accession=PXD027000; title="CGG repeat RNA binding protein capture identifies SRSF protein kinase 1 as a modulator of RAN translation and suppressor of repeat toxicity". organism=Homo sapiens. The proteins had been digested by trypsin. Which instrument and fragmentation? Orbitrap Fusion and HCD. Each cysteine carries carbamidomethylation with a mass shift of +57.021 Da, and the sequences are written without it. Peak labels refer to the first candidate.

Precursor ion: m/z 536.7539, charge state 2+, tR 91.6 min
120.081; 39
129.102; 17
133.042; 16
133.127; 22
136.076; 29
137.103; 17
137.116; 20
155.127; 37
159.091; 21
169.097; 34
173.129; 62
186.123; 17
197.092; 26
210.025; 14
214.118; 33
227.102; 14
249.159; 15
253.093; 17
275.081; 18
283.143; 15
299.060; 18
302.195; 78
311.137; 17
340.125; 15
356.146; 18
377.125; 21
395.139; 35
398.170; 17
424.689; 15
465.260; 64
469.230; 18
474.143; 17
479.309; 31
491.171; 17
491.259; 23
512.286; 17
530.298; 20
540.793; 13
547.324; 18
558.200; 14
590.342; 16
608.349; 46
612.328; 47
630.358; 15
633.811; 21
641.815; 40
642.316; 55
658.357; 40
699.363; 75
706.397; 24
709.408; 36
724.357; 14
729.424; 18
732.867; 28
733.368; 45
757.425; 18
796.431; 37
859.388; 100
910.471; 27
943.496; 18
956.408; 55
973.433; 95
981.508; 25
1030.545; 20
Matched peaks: y1 +K[Label:13C(6)15N(2)] = 155.127, y2 +F = 302.195, y3 +Y = 465.260, y4 +F = 612.328, y5 +S = 699.363, y6 +C = 859.388, y7 +N = 973.433, b2 +VN = 214.118, y1-H2O = 137.116, y7-NH3 = 956.408, b2-NH3 = 197.092, a2 = 186.123, internal CSF-H2O = 377.125, internal CSF = 395.139, internal SFY = 398.170, internal CSFY = 558.200, imm F = 120.081, imm C(cam) = 133.042, imm Y = 136.076
Putative peptide: VNCSFYFK[Label:13C(6)15N(2)]
Conf.: 99%
Elemental formula: C44[13C]6H69N9[15N]2O13S | Precursor error: -0.6 ppm | Backbone bonds with an ion: 7 of 7 | Measured neutral mass: 1071.493 Da | Residues whose order the peaks leave open: none